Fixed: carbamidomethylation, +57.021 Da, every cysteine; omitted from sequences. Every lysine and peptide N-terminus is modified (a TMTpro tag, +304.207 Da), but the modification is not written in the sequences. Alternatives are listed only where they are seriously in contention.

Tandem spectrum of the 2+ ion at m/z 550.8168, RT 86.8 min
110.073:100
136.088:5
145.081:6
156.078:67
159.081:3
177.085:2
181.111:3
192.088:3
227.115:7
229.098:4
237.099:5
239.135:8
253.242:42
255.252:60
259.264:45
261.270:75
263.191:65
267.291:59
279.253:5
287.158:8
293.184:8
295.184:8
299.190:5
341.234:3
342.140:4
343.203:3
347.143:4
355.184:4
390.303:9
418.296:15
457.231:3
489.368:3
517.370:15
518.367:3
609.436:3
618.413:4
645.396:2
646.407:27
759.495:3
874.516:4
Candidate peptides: {"IVEIDAH": 0.98}
Modifications: only the fixed ones
Chemical formula: C43[13C]7H82N10[15N]2O15
Mass error: -0.7 ppm
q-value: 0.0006
Marked peaks:
156.078  y1 +H
227.115  y2 +A
342.140  y3 +D
418.296  b1 +I
517.370  b2 +V
646.407  b3 +E
759.495  b4 +I
874.516  b5 +D
390.303  a1
489.368  a2
618.413  a3
457.231  int VEID
110.073  imm. H

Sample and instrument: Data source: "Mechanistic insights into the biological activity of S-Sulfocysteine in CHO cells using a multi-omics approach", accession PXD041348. The specimen is from Cricetulus griseus. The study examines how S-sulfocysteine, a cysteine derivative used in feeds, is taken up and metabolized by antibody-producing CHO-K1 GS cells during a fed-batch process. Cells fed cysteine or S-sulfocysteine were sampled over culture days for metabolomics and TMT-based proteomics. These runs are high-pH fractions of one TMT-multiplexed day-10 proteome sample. Recorded for this sample: run type: fraction series; strain: CHO-K1 GS; material: cells; extract: tryptic peptides, high pH reversed-phase fraction; fraction: fraction 1. The peptides result from digestion with trypsin. Instrument = timsTOF Pro.